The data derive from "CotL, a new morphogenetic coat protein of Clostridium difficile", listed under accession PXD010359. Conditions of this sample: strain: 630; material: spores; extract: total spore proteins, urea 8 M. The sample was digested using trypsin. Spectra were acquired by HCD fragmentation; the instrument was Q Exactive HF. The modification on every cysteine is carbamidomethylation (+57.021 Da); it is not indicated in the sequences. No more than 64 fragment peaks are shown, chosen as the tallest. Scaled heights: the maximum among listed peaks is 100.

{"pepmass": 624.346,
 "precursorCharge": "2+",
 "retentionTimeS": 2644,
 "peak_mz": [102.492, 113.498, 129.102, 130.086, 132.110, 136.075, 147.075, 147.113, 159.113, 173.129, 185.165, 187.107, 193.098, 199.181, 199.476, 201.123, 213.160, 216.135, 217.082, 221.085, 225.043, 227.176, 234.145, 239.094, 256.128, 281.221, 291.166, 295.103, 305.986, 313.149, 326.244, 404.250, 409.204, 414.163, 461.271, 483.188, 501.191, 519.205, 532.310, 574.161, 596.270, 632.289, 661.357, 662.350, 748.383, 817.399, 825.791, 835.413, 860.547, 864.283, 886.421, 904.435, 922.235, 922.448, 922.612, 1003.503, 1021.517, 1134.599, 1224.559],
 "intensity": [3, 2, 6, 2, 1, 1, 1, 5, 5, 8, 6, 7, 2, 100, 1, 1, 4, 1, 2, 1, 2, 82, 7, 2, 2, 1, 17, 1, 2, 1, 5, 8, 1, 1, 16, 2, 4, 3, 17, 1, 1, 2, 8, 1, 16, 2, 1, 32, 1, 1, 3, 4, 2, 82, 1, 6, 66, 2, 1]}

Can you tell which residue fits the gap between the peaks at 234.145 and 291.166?
The gap is 57.021, which matches glycine (G), residue mass 57.021.

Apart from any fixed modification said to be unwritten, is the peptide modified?
Negative.

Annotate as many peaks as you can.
{"129.102": "y1-H2O", "130.086": "y1-NH3", "147.113": "y1", "159.113": "VS-CO internal", "185.165": "LV-CO internal", "187.107": "VS internal", "199.181": "a2", "213.160": "LV internal", "216.135": "y2-H2O", "217.082": "SE internal", "227.176": "b2", "234.145": "y2", "291.166": "y3", "326.244": "b3", "404.250": "y4", "409.204": "y9-H2O++", "461.271": "y5", "532.310": "y6", "661.357": "y7", "748.383": "y8", "817.399": "y9-H2O", "835.413": "y9", "904.435": "y10-H2O", "922.448": "y10", "1003.503": "y11-H2O", "1021.517": "y11", "1134.599": "y12"}

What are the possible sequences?
LLVSSSEAGIGSK, 99%

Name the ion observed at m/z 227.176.
Assignment for m/z 227.176: b2, i.e. the first 2 residues (LL), charge 1+.

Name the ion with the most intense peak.
m/z 199.181 is due to a2, that is, the first 2 residues (LL), charge 1+, minus CO.

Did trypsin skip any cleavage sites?
The peptide contains none.

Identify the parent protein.
Nuclease SbcCD subunit C (sbcC, Q18AP3), residues 1157 to 1169.